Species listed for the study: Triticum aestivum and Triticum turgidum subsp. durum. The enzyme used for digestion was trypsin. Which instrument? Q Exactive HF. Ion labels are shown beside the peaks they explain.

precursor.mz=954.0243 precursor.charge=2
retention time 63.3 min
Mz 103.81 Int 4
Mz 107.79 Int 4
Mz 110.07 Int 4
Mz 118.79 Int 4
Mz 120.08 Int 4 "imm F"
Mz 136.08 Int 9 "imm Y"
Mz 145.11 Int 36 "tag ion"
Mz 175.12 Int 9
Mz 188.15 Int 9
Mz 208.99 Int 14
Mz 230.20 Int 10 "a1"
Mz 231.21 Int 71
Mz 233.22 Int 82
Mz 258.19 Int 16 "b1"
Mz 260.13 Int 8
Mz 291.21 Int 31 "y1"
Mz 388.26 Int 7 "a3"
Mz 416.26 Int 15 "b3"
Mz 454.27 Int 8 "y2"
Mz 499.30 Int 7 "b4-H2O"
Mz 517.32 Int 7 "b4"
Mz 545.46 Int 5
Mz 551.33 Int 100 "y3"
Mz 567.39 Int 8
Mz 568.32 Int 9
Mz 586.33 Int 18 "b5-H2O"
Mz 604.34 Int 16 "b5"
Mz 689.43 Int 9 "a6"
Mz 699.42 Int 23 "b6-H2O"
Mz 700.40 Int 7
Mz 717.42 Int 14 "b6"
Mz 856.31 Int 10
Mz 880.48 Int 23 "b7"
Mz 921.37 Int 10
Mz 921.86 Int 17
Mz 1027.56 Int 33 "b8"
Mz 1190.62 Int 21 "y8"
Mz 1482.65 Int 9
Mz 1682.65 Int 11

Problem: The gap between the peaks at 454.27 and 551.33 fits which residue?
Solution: Gap 97.06: proline (P), residue mass 97.05.

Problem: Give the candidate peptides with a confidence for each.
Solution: (+144.10)-ISATSIYFESLPYK(+144.10)
Est. probability: 99%
Alternative assignments: none

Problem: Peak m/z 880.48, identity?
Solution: The identity of the m/z 880.48 peak is b7: the first 7 residues (ISATSIY), charge 1+.

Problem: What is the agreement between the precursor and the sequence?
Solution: By calculation the m/z is 954.0239, which means an error of +0.5 ppm.

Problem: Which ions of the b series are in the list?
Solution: b1, b3, b4, b5, b6, b7 and b8.